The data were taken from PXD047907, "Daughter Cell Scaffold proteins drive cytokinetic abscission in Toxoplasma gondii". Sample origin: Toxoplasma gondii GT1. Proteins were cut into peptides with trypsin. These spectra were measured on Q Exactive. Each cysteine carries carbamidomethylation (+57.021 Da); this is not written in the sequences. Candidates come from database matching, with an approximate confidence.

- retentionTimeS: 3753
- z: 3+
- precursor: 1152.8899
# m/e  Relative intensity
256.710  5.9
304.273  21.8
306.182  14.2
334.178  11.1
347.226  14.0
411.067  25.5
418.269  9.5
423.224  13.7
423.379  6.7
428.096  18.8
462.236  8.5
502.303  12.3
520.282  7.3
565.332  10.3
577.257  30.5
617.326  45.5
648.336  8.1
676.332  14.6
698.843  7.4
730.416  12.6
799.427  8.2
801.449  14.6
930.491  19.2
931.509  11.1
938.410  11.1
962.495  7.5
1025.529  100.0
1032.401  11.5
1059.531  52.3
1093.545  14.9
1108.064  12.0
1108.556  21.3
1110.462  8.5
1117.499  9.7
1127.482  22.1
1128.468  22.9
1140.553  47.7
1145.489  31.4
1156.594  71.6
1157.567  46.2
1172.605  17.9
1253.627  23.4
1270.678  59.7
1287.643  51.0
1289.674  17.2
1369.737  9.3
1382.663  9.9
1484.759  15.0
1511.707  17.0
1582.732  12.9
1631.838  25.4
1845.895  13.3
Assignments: 347.226 = y3, 418.269 = y4, 565.332 = y5, 799.427 = y7, 1025.529 = y9, 1140.553 = y10, 1253.627 = y11, 1382.663 = y12, 1511.707 = y13, 962.495 = y17++, 1059.531 = y19++, 1108.064 = y20++, 1156.594 = y21++, 1484.759 = y27++, 1032.401 = b10, 1145.489 = b11, 1127.482 = b11-H2O, 1128.468 = b11-NH3, 1117.499 = a11, 423.224 = int(PPID), 502.303 = int(PPPPI), 617.326 = int(PPPPID), 1108.556 = y20++ isotope
Candidate peptides:
1) NETGSLEDEGLPPPPIDIAEEIDPEFSFASLK [0.90]
Molecular formula: C154H234N34O56
Theoretical neutral mass: 3455.6508 Da
Mass error: -0.8 ppm
Backbone bonds with an ion: 15 of 31
Source protein: DEAD/DEAH box helicase domain-containing protein (TGGT1_294350, A0A125YTI5)
Residues: 1832-1863
Measured neutral mass: 3455.648 Da
Order not fixed by the main ion series: N1-S5, L6-G10, I16-A19, P24-E25, F26-S27, S30-K32